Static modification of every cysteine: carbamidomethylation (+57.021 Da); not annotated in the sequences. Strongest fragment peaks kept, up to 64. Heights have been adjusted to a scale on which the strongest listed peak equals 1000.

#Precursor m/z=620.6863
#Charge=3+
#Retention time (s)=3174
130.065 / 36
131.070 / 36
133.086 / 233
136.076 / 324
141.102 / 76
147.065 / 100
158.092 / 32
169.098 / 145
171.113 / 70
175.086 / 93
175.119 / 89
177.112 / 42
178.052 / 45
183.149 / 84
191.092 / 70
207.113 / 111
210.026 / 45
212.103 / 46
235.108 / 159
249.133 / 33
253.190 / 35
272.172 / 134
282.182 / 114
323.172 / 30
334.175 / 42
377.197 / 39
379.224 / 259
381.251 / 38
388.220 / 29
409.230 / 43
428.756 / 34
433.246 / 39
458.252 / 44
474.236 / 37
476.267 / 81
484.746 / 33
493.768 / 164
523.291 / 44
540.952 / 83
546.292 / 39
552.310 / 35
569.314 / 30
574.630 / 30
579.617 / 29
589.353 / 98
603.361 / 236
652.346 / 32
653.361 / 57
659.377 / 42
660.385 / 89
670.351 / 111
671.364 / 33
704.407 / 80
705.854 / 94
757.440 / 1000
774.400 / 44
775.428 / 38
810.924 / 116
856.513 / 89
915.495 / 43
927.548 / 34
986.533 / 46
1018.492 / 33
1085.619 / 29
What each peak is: 175.119 -> y1 +R, 377.197 -> y3 +MA, 476.267 -> y4 +V, 589.353 -> y5 +L, 660.385 -> y6 +A, 757.440 -> y7 +P, 379.224 -> y7 2+, 856.513 -> y8 +V, 428.756 -> y8 2+, 927.548 -> y9 +A, 1085.619 -> y11 +AS, 235.108 -> b2 +YA, 334.175 -> b3 +V, 433.246 -> b4 +V, 704.407 -> b7 +SAL, 775.428 -> b8 +A, 158.092 -> y1-NH3, 915.495 -> b10-H2O, 986.533 -> b11-H2O, 207.113 -> a2, 141.102 -> int. PA-CO, 169.098 -> int. PA, 171.113 -> int. AV, 282.182 -> int. PAL, 381.251 -> int. VPAL, 136.076 -> Y immonium
Putative peptide: YAVVSALAASAVPALVMAR - 0.99
Modifications: none | Theoretical neutral mass: 1859.0339 Da | Precursor error: +1.7 ppm | Explained intensity: 56% | Observed mass: 1859.037 Da | Order not fixed by the main ion series: Y1-A2, S5-L7, A9-S10, M17-A18

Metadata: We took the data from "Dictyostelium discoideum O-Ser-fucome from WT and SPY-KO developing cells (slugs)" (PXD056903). Material from Dictyostelium discoideum was analysed. Anti-FOS antibody bead immunoprecipitation from CHAPS lysate, elution with methylfucoside in urea, reduction, alkylation, LysC/trypsin digestion, C18 cleanup; nanoLC 75 min gradient, Q Exactive Plus, stepped HCD, top 20. The peptides result from digestion with trypsin. Spectra were recorded on Q Exactive Plus using HCD fragmentation.